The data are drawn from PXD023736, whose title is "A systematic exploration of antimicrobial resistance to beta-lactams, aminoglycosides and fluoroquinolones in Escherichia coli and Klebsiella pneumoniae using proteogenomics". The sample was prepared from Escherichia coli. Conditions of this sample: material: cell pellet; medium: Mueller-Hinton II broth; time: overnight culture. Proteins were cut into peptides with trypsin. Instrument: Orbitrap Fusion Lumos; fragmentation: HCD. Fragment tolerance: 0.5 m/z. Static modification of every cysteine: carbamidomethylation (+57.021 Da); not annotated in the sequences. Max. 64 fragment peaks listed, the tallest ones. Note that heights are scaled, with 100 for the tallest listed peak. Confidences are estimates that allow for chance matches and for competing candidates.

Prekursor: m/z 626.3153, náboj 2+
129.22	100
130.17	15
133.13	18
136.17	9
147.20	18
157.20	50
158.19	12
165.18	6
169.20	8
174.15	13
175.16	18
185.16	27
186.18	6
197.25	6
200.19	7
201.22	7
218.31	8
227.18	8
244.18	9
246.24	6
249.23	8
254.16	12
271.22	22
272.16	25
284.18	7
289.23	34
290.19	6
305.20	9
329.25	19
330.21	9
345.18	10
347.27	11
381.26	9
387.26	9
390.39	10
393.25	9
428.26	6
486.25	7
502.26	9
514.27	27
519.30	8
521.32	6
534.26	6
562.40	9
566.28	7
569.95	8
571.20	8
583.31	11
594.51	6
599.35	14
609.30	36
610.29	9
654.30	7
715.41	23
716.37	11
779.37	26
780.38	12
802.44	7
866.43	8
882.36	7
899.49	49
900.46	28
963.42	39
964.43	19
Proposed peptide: KCPSPVW(kyn)M(ox)VK
ID confidence: probable
Competing matches: -
Mass error: +0.7 ppm
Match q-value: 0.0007
Organism: Escherichia coli
Precursor neutral mass: 1250.616 Da
What each peak is:
129.22	100 = y1-H2O+
130.17	15 = n/a
133.13	18 = n/a
136.17	9 = n/a
147.20	18 = y1+
157.20	50 = n/a
158.19	12 = n/a
165.18	6 = n/a
169.20	8 = n/a
174.15	13 = n/a
175.16	18 = n/a
185.16	27 = n/a
186.18	6 = n/a
197.25	6 = n/a
200.19	7 = n/a
201.22	7 = n/a
218.31	8 = n/a
227.18	8 = n/a
244.18	9 = n/a
246.24	6 = y2+
249.23	8 = n/a
254.16	12 = n/a
271.22	22 = b2-H2O+
272.16	25 = b2-NH3+
284.18	7 = n/a
289.23	34 = b2+
290.19	6 = n/a
305.20	9 = n/a
329.25	19 = n/a
330.21	9 = n/a
345.18	10 = n/a
347.27	11 = n/a
381.26	9 = n/a
387.26	9 = n/a
390.39	10 = y6++
393.25	9 = y3+
428.26	6 = n/a
486.25	7 = n/a
502.26	9 = n/a
514.27	27 = n/a
519.30	8 = n/a
521.32	6 = n/a
534.26	6 = n/a
562.40	9 = y9++
566.28	7 = y4-NH3+
569.95	8 = n/a
571.20	8 = n/a
583.31	11 = y4+
594.51	6 = n/a
599.35	14 = n/a
609.30	36 = n/a
610.29	9 = n/a
654.30	7 = n/a
715.41	23 = n/a
716.37	11 = n/a
779.37	26 = y6+
780.38	12 = y6+ isotope
802.44	7 = n/a
866.43	8 = y7+
882.36	7 = n/a
899.49	49 = n/a
900.46	28 = n/a
963.42	39 = y8+
964.43	19 = y8+ isotope